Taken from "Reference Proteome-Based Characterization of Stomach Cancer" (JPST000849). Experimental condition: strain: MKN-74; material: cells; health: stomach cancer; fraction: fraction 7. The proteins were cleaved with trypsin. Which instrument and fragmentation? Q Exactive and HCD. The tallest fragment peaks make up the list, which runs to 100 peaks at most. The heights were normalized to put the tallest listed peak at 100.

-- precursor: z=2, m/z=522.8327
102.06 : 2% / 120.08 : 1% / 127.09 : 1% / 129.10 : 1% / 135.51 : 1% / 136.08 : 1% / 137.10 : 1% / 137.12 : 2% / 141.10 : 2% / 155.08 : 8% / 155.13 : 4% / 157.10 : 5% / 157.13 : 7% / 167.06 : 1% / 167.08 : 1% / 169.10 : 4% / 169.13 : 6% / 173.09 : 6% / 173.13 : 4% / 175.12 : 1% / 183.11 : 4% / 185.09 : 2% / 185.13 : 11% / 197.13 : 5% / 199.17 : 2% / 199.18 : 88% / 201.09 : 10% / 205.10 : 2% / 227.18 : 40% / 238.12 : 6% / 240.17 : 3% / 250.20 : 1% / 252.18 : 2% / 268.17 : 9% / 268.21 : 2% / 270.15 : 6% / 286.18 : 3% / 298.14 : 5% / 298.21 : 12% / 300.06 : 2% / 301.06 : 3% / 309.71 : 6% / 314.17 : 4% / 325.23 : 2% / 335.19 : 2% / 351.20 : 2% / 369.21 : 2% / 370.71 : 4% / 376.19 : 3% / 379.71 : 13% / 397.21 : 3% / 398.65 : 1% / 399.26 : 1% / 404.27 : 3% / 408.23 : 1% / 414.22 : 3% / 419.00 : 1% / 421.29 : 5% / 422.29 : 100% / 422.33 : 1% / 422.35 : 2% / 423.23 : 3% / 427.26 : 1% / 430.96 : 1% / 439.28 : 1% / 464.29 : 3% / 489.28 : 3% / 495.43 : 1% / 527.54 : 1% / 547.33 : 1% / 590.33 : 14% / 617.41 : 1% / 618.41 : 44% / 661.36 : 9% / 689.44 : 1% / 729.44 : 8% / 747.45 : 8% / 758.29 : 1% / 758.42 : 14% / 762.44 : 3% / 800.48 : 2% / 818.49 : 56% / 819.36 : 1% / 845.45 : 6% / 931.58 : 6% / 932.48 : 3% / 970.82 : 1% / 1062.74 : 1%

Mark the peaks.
[(155.13, "y1"), (268.21, "y2"), (325.23, "y3"), (422.29, "y4"), (618.41, "y6"), (309.71, "y6^2+"), (747.45, "y7"), (818.49, "y8"), (931.58, "y9"), (227.18, "b2"), (298.21, "b3"), (427.26, "b4"), (137.12, "y1-H2O"), (250.20, "y2-H2O"), (404.27, "y4-H2O"), (729.44, "y7-H2O"), (800.48, "y8-H2O"), (199.18, "a2"), (399.26, "a4"), (127.09, "int(PG-CO)"), (155.08, "int(PG)"), (157.13, "int(LA-CO)"), (169.13, "int(PV-CO)"), (173.09, "int(AE-CO)"), (185.13, "int(LA)"), (197.13, "int(PV)"), (201.09, "int(AE)"), (268.17, "int(PGI)"), (298.14, "int(AEP)"), (314.17, "int(LAE)"), (351.20, "int(PVPG)"), (397.21, "int(AEPV)"), (464.29, "int(PVPGI)"), (102.06, "immonium E")]

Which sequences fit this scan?
1. LLAEPVPGIK(+8.01), 99%

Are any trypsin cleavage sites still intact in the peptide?
None.

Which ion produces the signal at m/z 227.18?
That peak, m/z 227.18, is b2: the first 2 residues (LL), charge 1+.